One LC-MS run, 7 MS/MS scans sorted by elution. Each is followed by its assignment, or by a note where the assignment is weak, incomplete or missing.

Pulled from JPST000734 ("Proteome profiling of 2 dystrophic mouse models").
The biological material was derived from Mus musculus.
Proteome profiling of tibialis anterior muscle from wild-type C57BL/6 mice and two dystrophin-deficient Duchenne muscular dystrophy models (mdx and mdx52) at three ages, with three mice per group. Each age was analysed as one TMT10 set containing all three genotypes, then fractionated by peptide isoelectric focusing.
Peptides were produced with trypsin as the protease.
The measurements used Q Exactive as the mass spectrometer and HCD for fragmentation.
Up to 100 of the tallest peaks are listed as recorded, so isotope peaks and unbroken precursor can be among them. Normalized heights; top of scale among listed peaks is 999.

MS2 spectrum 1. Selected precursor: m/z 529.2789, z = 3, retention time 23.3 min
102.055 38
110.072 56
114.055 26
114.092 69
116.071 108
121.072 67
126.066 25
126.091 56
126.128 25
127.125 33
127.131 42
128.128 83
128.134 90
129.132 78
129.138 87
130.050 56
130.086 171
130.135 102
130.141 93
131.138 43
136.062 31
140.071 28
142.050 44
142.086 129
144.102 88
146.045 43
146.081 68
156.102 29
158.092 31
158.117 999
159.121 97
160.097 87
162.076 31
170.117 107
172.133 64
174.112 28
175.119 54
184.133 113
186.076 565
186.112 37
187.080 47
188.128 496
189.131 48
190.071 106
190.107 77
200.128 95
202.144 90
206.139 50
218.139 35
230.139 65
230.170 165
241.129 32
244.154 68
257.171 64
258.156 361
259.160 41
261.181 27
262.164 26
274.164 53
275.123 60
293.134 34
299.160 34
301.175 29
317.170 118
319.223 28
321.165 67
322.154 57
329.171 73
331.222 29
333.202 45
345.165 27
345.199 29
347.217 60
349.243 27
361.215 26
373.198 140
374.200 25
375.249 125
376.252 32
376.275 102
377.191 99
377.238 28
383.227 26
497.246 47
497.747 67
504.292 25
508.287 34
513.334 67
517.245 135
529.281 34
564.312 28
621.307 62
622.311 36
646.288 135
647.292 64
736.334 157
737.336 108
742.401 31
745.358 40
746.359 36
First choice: (+229.16)-DGN(+0.98)EVVGGDHK(+229.16)
Est. probability: 0.60
Fragment matches:
ion	m/z
y1	376.28
y2	513.33
y2(2+)	257.17
y5	742.40
b1	345.20
b3	517.25
b4	646.29
b5	745.36
precursor(3+)	529.28
E immonium	102.06
H immonium	110.07
cleaved tag	230.17
reporter	126.13
reporter	127.13
reporter	127.13
reporter	128.13
reporter	128.13
reporter	129.13
reporter	129.14
reporter	130.14
reporter	130.14
reporter	131.14
b4 iso1	647.29
b5 iso1	746.36

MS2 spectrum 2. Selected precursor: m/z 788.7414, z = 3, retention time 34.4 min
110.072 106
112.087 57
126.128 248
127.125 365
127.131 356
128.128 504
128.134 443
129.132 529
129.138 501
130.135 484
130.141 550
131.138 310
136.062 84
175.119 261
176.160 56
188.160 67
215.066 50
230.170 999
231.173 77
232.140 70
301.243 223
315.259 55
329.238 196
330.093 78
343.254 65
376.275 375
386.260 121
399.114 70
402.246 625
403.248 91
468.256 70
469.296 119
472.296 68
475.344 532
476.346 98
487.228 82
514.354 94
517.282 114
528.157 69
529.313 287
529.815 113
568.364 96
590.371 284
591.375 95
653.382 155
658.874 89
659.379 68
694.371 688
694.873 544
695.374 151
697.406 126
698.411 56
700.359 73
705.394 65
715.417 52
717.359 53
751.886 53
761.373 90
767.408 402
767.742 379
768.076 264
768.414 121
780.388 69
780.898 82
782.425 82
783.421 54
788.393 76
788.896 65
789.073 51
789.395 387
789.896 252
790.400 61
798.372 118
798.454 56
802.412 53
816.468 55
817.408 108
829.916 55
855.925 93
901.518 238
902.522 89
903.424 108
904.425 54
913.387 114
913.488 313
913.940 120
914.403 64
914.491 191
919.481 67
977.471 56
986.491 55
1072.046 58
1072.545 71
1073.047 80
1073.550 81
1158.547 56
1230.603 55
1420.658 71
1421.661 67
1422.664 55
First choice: (+229.16)-VGM(+15.99)VETN(+0.98)SQDRPVDDVK(+229.16)
Est. probability: 0.99
Fragment matches:
ion	m/z
y1	376.28
y2	475.34
y3	590.37
y4	705.39
y6	901.52
y7(2+)	529.31
y10(2+)	694.37
y11(2+)	751.89
y12(2+)	802.41
b1	329.24
b2	386.26
b7	977.47
b3-64	469.30
b4-64	568.36
b5-64	697.41
b6-64	798.45
b7-64	913.49
a1	301.24
precursor-64(3+)	767.41
int(DRPV)	468.26
int(SQDR)	487.23
R-17 immonium	112.09
cleaved tag	230.17
reporter	126.13
reporter	127.13
reporter	127.13
reporter	128.13
reporter	128.13
reporter	129.13
reporter	129.14
reporter	130.14
reporter	130.14
reporter	131.14
cleaved tag iso1	231.17
y2 iso1	476.35
y7(2+) iso1	529.82
y3 iso1	591.38
y10(2+) iso1	694.87
y10(2+) iso2	695.37
b5-64 iso1	698.41
precursor-64(3+) iso1	767.74
precursor-64(3+) iso2	768.08
precursor-64(3+) iso3	768.41
y6 iso1	902.52
b7-64 iso1	914.49

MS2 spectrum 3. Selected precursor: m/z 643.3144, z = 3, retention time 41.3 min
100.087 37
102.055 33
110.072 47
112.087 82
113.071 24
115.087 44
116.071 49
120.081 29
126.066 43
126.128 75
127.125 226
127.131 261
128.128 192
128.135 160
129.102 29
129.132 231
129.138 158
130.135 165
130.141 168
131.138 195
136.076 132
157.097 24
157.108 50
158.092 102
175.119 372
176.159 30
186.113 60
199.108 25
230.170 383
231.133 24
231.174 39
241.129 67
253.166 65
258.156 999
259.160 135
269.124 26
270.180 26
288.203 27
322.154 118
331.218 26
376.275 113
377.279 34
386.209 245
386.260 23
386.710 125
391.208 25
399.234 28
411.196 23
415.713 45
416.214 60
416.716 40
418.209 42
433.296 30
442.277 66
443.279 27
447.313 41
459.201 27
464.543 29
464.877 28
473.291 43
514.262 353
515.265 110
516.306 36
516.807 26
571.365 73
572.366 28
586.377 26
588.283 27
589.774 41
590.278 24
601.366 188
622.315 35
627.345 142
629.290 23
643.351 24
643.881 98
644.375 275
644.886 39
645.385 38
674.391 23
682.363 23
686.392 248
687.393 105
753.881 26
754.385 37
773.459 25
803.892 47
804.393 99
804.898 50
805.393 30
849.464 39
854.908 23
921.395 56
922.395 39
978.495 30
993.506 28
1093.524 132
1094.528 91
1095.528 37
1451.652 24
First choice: (+229.16)-LK(+100.02)DYEDLREDM(+15.99)R
Est. probability: 0.90
Fragment matches:
ion	m/z
y1	175.12
y2	322.15
y6(2+)	418.21
b2	571.37
b3	686.39
b5	978.50
b6	1093.52
b10(2+)	803.89
y1-18	157.11
y1-17	158.09
y2-64	258.16
y6-64(2+)	386.21
int(LRE)	399.23
int(EDLR)	514.26
E immonium	102.06
R-17 immonium	112.09
Y immonium	136.08
cleaved tag	230.17
reporter	126.13
reporter	127.13
reporter	127.13
reporter	128.13
reporter	128.14
reporter	129.13
reporter	129.14
reporter	130.14
reporter	130.14
reporter	131.14
cleaved tag iso1	231.17
y2-64 iso1	259.16
y6-64(2+) iso1	386.71
int(EDLR) iso1	515.27
b2 iso1	572.37
b3 iso1	687.39
b6 iso1	1094.53
b6 iso2	1095.53

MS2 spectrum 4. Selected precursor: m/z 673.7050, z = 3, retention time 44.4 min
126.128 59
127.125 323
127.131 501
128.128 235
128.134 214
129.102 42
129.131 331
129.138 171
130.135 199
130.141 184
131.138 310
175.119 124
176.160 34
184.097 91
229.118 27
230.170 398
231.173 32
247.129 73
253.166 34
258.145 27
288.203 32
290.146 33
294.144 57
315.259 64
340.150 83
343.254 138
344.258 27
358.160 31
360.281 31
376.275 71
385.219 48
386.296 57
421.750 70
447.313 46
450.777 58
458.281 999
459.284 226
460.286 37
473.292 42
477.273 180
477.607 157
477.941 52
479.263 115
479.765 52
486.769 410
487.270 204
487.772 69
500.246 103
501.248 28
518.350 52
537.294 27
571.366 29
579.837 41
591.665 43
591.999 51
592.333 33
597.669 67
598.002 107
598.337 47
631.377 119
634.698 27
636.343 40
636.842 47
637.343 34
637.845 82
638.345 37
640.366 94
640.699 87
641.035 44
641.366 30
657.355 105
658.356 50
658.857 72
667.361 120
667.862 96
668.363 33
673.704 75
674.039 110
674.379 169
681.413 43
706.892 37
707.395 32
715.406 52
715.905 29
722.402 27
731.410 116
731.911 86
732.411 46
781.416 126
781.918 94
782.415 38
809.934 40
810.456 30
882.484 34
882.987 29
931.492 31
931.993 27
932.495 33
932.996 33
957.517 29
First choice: (+229.16)-LDLRDDK(+100.02)DTIEK(+229.16)
Est. probability: 0.70
Fragment matches:
ion	m/z
y1	376.28
y2(2+)	253.17
y10(2+)	781.42
b1	343.25
b2	458.28
b3	571.37
b5(2+)	421.75
b6	957.52
b6(2+)	479.26
a1	315.26
precursor(3+)	673.70
int(DLR)	385.22
int(DLRD)	500.25
cleaved tag	230.17
reporter	126.13
reporter	127.13
reporter	127.13
reporter	128.13
reporter	128.13
reporter	129.13
reporter	129.14
reporter	130.14
reporter	130.14
reporter	131.14
cleaved tag iso1	231.17
b1 iso1	344.26
b2 iso1	459.28
b2 iso2	460.29
b6(2+) iso1	479.77
int(DLRD) iso1	501.25
precursor(3+) iso1	674.04
precursor(3+) iso2	674.38
y10(2+) iso1	781.92
y10(2+) iso2	782.42

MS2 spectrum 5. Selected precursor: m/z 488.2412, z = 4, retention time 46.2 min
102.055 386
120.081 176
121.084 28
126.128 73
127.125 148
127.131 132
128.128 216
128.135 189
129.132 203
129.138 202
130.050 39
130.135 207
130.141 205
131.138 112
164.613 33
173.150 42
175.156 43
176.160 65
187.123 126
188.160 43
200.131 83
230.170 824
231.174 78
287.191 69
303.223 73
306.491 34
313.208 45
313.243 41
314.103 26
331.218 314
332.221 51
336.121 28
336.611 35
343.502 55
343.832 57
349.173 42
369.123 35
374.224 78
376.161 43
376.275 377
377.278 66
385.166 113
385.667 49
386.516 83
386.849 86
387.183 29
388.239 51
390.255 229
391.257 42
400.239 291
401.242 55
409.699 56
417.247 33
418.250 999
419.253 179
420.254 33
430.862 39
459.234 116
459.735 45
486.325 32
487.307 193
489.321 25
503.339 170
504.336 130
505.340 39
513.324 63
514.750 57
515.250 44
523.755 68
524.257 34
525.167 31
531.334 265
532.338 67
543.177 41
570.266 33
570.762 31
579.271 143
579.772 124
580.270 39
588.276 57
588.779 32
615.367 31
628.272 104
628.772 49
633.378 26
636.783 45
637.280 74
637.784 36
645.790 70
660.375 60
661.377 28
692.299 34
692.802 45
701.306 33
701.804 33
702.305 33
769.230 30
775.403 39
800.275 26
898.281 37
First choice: (+229.16)-TSLEDEEVFEQK(+229.16) with a calcium ion in place of two protons (+37.947 Da) (unlocalised)
Est. probability: 0.90
Fragment matches:
ion	m/z
y1	376.28
y4(2+)	409.70
y5(2+)	459.23
y6(2+)	523.76
y7(2+)	588.28
y8(2+)	645.79
b1	331.22
b2	418.25
b3	531.33
b4	660.38
b5	775.40
y2-18	486.33
y6-18(2+)	514.75
y7-18(2+)	579.27
y8-18(2+)	636.78
y8-17(2+)	637.28
y9-18(2+)	701.31
y9-17(2+)	701.80
b2-18	400.24
b3-18	513.32
a1	303.22
a2	390.26
a3	503.34
int(EVFE(+37.95))	543.18
E immonium	102.06
F immonium	120.08
cleaved tag	230.17
reporter	126.13
reporter	127.13
reporter	127.13
reporter	128.13
reporter	128.14
reporter	129.13
reporter	129.14
reporter	130.14
reporter	130.14
reporter	131.14
F immonium iso1	121.08
cleaved tag iso1	231.17
b1 iso1	332.22
y1 iso1	377.28
a2 iso1	391.26
b2-18 iso1	401.24
b2 iso1	419.25
b2 iso2	420.25
y5(2+) iso1	459.74
y6-18(2+) iso1	515.25
y6(2+) iso1	524.26
b3 iso1	532.34
y7-18(2+) iso1	579.77
y7-18(2+) iso2	580.27
y7(2+) iso1	588.78
y8-17(2+) iso1	637.78
b4 iso1	661.38
y9-17(2+) iso1	702.31

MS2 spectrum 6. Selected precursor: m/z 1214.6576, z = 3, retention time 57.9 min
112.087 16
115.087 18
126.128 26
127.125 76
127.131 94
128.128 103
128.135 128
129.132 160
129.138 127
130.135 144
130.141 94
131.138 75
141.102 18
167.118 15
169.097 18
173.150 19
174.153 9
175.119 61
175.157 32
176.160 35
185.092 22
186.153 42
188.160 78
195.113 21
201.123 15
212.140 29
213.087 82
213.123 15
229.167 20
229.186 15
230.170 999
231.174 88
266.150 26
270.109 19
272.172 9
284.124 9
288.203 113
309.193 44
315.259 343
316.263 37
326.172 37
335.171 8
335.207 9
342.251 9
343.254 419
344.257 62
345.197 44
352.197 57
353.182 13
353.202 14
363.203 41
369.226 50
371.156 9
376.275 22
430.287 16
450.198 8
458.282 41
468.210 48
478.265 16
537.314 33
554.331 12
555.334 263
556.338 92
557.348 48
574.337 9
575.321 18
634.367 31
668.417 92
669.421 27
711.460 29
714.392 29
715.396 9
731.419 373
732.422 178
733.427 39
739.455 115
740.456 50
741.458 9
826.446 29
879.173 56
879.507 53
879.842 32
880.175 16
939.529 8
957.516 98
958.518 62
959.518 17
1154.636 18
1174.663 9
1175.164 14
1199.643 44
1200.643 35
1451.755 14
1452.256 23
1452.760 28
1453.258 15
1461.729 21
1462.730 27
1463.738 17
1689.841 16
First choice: (+229.16)-IPDLAPPASDSTVTK(+229.16)LDFDLEPEPPPAPPR as its M+1 isotope
Est. probability: 0.90
Fragment matches:
ion	m/z
y1	175.12
y2	272.17
y3	369.23
y5	537.31
y6	634.37
y7	731.42
y9	957.52
y11	1199.64
y13	1461.73
y15	1689.84
y25(2+)	1451.76
b1	343.25
b3	555.33
b4	668.42
b5	739.46
y3-17	352.20
y7-17	714.39
a1	315.26
a5	711.46
int(AP-28)	141.10
int(PP-28)	167.12
int(AP)	169.10
int(PD-28)	185.09
int(PP)	195.11
int(TV)	201.12
int(PD)	213.09
int(APP)	266.15
int(PDL)	326.17
int(PPAS)	353.18
int(PPPA)	363.20
int(PASD)	371.16
int(PPASD)	468.21
R-17 immonium	112.09
cleaved tag	230.17
reporter	126.13
reporter	127.13
reporter	127.13
reporter	128.13
reporter	128.14
reporter	129.13
reporter	129.14
reporter	130.14
reporter	130.14
reporter	131.14
cleaved tag iso1	231.17
a1 iso1	316.26
b1 iso1	344.26
y3-17 iso1	353.20
b3 iso1	556.34
b4 iso1	669.42
y7-17 iso1	715.40
y7 iso1	732.42
y7 iso2	733.43
b5 iso1	740.46
b5 iso2	741.46
y9 iso1	958.52
y9 iso2	959.52
y11 iso1	1200.64
y25(2+) iso1	1452.26
y25(2+) iso2	1452.76
y25(2+) iso3	1453.26
y13 iso1	1462.73
y13 iso2	1463.74

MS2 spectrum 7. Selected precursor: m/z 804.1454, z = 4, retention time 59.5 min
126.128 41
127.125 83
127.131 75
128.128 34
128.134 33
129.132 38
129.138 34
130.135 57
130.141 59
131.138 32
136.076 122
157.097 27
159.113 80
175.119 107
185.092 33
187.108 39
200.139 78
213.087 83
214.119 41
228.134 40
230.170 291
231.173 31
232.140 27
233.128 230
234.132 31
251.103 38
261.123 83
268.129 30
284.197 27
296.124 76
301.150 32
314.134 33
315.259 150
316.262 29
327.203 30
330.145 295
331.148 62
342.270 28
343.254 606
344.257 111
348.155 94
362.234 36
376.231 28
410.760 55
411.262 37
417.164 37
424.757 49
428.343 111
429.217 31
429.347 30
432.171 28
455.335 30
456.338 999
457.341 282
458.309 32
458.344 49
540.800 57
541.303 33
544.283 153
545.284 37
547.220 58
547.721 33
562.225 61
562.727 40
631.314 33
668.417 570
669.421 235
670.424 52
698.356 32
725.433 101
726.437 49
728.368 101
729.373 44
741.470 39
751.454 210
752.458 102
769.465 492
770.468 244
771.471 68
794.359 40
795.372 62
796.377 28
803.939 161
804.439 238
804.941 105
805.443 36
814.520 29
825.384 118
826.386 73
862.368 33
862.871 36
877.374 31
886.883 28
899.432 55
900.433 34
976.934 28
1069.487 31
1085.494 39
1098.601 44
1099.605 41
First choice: (+229.16)-LIPDTPYSVNIVALYSDGEGNPSPSQGR with a calcium ion in place of two protons (+37.947 Da); the site is not settled
Est. probability: 0.90
Fragment matches:
ion	m/z
y1	175.12
y2	232.14
y5	544.28
y6	631.31
y7	728.37
y9	899.43
y11(2+)	562.23
b1	343.25
b2	456.34
b4	668.42
b5	769.47
y4-18	429.22
y8-17	825.38
y17-18(2+)	877.37
b5-18	751.45
b8-18	1098.60
a1	315.26
a2	428.34
a5	741.47
int(PS-28)	157.10
int(SV-28)	159.11
int(PS)	185.09
int(SV)	187.11
int(NI-28)	200.14
int(PD)	213.09
int(VN)	214.12
int(NI)	228.13
int(PY-28)	233.13
int(YS)	251.10
int(PY)	261.12
int(IVA)	284.20
int(PDT-18)	296.12
int(SVN)	301.15
int(PDT)	314.13
int(VNI)	327.20
int(PYS-18)	330.15
int(PYS)	348.16
Y immonium	136.08
cleaved tag	230.17
reporter	126.13
reporter	127.13
reporter	127.13
reporter	128.13
reporter	128.13
reporter	129.13
reporter	129.14
reporter	130.14
reporter	130.14
reporter	131.14
cleaved tag iso1	231.17
int(PY-28) iso1	234.13
a1 iso1	316.26
int(PYS-18) iso1	331.15
b1 iso1	344.26
a2 iso1	429.35
b2 iso1	457.34
b2 iso2	458.34
y5 iso1	545.28
y11(2+) iso1	562.73
b4 iso1	669.42
b4 iso2	670.42
y7 iso1	729.37
b5-18 iso1	752.46
b5 iso1	770.47
b5 iso2	771.47
y8-17 iso1	826.39
y9 iso1	900.43
b8-18 iso1	1099.61